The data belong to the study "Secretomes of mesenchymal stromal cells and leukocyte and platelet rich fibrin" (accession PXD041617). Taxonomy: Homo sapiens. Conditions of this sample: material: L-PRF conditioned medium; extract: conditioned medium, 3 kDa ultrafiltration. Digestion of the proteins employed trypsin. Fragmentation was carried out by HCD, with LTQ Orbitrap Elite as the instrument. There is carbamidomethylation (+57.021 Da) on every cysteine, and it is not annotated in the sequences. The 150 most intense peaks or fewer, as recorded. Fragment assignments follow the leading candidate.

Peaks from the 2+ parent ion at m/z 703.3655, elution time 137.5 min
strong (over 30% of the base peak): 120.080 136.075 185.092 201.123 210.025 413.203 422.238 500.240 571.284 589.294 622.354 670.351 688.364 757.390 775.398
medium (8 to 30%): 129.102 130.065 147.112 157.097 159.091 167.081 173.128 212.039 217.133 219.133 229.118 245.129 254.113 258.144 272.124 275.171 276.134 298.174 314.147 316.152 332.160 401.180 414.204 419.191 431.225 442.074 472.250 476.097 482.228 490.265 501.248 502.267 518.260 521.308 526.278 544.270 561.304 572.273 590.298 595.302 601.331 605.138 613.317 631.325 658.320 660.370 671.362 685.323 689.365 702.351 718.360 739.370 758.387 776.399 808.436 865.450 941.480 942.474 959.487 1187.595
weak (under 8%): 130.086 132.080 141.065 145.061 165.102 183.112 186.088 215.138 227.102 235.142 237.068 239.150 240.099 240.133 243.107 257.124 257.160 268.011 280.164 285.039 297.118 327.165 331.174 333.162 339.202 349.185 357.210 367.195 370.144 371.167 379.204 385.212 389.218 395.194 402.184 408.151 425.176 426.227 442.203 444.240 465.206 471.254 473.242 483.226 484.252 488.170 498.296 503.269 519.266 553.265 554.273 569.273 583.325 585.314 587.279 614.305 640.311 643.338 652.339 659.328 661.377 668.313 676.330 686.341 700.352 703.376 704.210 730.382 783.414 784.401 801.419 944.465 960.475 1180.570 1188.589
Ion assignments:
219.133 y2 +LS
631.325 y6
718.360 y7 +S
185.092 b2 +SP
332.160 b3 +F
419.191 b4 +S
518.260 b5 +V
589.294 b6 +A
688.364 b7 +V
775.398 b8 +S
959.487 b10 +PS
1187.595 b12 +LD
201.123 y2-H2O
316.152 y3-H2O
613.317 y6-H2O
700.352 y7-H2O
167.081 b2-H2O
314.147 b3-H2O
401.180 b4-H2O
571.284 b6-H2O
670.351 b7-H2O
757.390 b8-H2O
941.480 b10-H2O
157.097 a2
490.265 a5
561.304 a6
660.370 a7
217.133 internal PF-CO
229.118 internal LD
240.133 internal SVA-H2O
245.129 internal PF
254.113 internal SPS-H2O
258.144 internal SVA
272.124 internal SPS
280.164 internal PSL-H2O
298.174 internal PSL
357.210 internal SVAV
413.203 internal PSLD
431.225 internal PFSV
502.267 internal PFSVA
601.331 internal PFSVAV
120.080 imm(F)
333.162 b3 M+1
402.184 b4-H2O M+1
414.204 internal PSLD M+1
503.269 internal PFSVA M+1
519.266 b5 M+1
590.298 b6 M+1
661.377 a7 M+1
689.365 b7 M+1
758.387 b8-H2O M+1
776.399 b8 M+1
1188.589 b12 M+1
Likeliest peptide: SPFSVAVSPSLDLS
Chance of being right: 0.99
Molecular formula: C63H100N14O22
Precursor error: +2.0 ppm
Bonds covered: 9 of 13
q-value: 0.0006
Precursor neutral mass: 1404.716 Da
Peptide ends: one end was not made by the enzyme
Stretches of unproven order: S1-P2, P9-S10, L11-D12, L13-S14